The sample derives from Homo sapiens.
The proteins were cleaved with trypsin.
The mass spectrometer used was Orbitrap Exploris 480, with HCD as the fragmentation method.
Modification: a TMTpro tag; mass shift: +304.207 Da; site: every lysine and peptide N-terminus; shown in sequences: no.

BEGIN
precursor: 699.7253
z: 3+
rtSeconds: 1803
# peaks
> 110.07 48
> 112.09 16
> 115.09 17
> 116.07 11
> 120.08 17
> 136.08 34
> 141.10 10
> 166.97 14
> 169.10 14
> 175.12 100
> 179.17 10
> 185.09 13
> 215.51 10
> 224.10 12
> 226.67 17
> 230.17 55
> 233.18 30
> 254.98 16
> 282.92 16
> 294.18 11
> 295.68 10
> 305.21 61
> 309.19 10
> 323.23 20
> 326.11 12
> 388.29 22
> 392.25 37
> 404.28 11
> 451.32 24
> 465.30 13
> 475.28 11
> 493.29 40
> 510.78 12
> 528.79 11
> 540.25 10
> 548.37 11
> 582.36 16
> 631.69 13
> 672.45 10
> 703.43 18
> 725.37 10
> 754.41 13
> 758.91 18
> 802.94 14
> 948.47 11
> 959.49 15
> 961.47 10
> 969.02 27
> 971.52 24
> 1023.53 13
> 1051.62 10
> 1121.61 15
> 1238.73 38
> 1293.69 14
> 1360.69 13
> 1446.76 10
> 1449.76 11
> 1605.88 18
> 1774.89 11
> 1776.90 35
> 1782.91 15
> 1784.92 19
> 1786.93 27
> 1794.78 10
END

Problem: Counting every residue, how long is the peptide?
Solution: Length: 15 residues.

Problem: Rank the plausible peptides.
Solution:
  STPLTATPGGRGDMK (high)

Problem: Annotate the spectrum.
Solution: 112.09 = imm. R-NH3, 305.21 = whole tag, 392.25 = b1, 451.32 = y1, 465.30 = a2, 475.28 = b2-H2O, 493.29 = b2, 582.36 = y2, 703.43 = b4, 754.41 = y4, 802.94 = y13^2, 1121.61 = y8, 1293.69 = y10